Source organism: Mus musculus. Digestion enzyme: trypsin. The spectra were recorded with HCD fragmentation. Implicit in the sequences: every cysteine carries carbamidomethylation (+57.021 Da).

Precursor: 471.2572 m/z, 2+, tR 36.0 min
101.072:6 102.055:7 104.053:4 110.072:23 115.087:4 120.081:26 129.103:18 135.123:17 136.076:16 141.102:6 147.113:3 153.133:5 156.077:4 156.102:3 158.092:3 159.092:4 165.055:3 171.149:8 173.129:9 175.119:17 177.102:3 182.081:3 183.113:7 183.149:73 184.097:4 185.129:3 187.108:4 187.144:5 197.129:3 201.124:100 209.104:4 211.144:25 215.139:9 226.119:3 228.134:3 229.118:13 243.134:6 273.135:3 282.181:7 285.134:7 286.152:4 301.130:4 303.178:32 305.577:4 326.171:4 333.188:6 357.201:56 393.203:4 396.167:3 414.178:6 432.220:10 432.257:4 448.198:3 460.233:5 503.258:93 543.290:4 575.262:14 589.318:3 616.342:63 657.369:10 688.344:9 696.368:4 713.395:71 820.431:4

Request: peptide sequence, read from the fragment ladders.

The precursor's neutral mass is 940.500 Da, given m/z 471.2572 and charge 2+.

The y ladder begins at 19.018 (water plus a proton) and is read from the C-terminus:
y1 175.119: +156.101 = R
y2 303.178: +128.059 = Q
y3 432.220: +129.042 = E
y4 503.258: +71.038 = A
y5 616.342: +113.084 = L/I
y6 713.395: +97.053 = P
Taking the last y ion from MH+ leaves 228.11 = a mass that would fit D + L/I, or E + V, or M + P

b series, N-terminal residue first, counted from a proton (1.007):
b2 229.118: +228.111 = a mass that would fit D + L/I, or E + V, or M + P
b3 326.171: +97.053 = P

What the steps support is [228.111]PLAEQR; they leave the rest open. Read L as L or I.

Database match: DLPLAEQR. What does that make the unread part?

Gap 228.111 -> DL (228.111)
The peptide's calculated mass is 940.498 Da.

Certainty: very high
Interpreted peaks:
101.072	Imm-Q
102.055	Imm-E
158.092	y1-17
175.119	y1
183.149	LP-28 internal
185.129	LA internal
201.124	a2
211.144	LP internal
229.118	b2
282.181	PLA internal
286.152	y2-17
303.178	y2
326.171	b3
357.201	y6^2+
432.220	y3
503.258	y4
616.342	y5
696.368	y6-17
713.395	y6